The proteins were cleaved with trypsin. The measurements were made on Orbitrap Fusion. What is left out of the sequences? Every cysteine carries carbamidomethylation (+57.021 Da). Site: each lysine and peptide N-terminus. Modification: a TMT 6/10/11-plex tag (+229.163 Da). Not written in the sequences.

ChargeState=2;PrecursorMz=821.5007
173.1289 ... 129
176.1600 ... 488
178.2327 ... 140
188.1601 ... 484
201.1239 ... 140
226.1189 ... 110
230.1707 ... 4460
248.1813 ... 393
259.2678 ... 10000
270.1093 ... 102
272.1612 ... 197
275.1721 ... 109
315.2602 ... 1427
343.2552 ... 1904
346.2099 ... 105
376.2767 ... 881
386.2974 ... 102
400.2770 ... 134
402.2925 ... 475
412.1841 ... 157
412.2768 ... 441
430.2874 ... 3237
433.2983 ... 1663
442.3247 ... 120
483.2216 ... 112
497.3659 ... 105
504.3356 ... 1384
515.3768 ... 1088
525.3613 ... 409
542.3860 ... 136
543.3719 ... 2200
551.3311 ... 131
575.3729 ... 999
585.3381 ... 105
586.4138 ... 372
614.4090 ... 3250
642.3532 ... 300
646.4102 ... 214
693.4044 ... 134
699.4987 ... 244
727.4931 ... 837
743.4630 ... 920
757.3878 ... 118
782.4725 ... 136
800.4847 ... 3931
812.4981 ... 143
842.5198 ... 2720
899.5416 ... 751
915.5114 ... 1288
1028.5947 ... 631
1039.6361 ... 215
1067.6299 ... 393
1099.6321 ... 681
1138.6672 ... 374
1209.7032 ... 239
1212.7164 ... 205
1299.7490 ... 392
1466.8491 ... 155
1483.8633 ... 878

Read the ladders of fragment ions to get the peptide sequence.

The precursor sits at m/z 821.5007 with charge 2+, so the neutral mass is 1640.987 Da.

y series | from C-terminus | start H2O + H+ (19.018):
y1 376.2767: +357.2589 = K(+229.16)
y2 433.2983: +57.0216 = G
y3 504.3356: +71.0373 = A
y4 575.3729: +71.0373 = A
y5 646.4102: +71.0373 = A
y6 743.4630: +97.0528 = P
y7 800.4847: +57.0217 = G
y8 915.5114: +115.0267 = D
y9 1028.5947: +113.0833 = L/I
y10 1099.6321: +71.0374 = A
y11 1212.7164: +113.0843 = L/I
y12 1299.7490: +87.0326 = S
The whole peptide (MH+) lies 342.25 above the last y ion, matching L/I with the terminal +229.16

Reading from the N-terminal end, the b series starts at a proton (1.007):
b1 343.2552: +342.2479 = L/I with the terminal +229.16
b2 430.2874: +87.0322 = S
b3 543.3719: +113.0845 = L/I
b4 614.4090: +71.0371 = A
b5 727.4931: +113.0841 = L/I
b6 842.5198: +115.0267 = D
b7 899.5416: +57.0218 = G
b9 1067.6299: +168.0883 = a gap, perhaps A + P
b10 1138.6672: +71.0373 = A
b11 1209.7032: +71.0360 = A
What remains between the final b ion and the whole peptide (MH+, less water)? 414.28 = a gap, perhaps G + K(+229.16)

For the matched peptide, LSIAIDGPAAAGK, the calculated mass is 1640.987 Da. The mass differences alone cannot distinguish L from I.

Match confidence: secure, 99%
Annotation:
- 230.1707: cleaved tag
- 800.4847: y7
- 614.4090: b4
- 430.2874: b2
- 842.5198: b6
- 543.3719: b3
- 343.2552: b1
- 433.2983: y2
- 315.2602: a1
- 504.3356: y3
- 915.5114: y8
- 515.3768: a3
- 575.3729: y4
- 743.4630: y6
- 376.2767: y1
- 727.4931: b5
- 899.5416: b7
- 1099.6321: y10
- 1028.5947: y9
- 402.2925: a2
- 412.2768: b2-H2O
- 525.3613: b3-H2O
- 1067.6299: b9
- 1299.7490: y12
- 1138.6672: b10
- 586.4138: a4
- 699.4987: a5
- 1209.7032: b11
- 1039.6361: a9
- 646.4102: y5
- 1212.7164: y11
- 272.1612: internal-SIA
- 812.4981: prec-H2O²⁺
- 201.1239: internal-SI
- 173.1289: internal-SI-CO
- 226.1189: internal-GPA
- 270.1093: internal-DGP